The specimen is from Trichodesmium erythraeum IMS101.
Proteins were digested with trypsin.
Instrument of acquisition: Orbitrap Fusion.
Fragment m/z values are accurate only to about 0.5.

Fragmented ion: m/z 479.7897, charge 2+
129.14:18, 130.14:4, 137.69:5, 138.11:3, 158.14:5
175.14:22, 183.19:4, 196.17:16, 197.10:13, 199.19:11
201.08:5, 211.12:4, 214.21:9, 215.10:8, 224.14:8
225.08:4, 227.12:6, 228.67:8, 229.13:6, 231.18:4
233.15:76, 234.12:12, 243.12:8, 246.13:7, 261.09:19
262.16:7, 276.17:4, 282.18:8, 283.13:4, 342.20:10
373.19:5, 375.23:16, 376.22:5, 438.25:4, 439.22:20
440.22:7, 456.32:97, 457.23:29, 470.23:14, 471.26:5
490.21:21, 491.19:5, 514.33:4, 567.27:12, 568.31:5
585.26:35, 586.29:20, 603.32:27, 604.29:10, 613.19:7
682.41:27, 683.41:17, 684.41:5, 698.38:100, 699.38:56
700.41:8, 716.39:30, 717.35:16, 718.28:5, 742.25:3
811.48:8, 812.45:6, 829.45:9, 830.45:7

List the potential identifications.
FIIEPLAR
Match probability: 99%
Also possible: none

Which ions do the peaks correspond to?
- 175.14: y1
- 246.13: y2
- 456.32: y4
- 228.67: y4^2
- 585.26: y5
- 698.38: y6
- 811.48: y7
- 261.09: b2
- 158.14: y1-NH3
- 342.20: y3-NH3
- 438.25: y4-H2O
- 439.22: y4-NH3
- 567.27: y5-H2O
- 243.12: b2-H2O
- 233.15: a2
- 440.22: y4-NH3+i
- 457.23: y4+i
- 699.38: y6+i

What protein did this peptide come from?
DNA-directed RNA polymerase subunit alpha (rpoA, Q110D1), residues 23 to 30.

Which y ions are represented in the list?
y1, y2, y4, y5, y6 and y7.

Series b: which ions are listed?
b2.

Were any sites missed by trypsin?
No missed sites.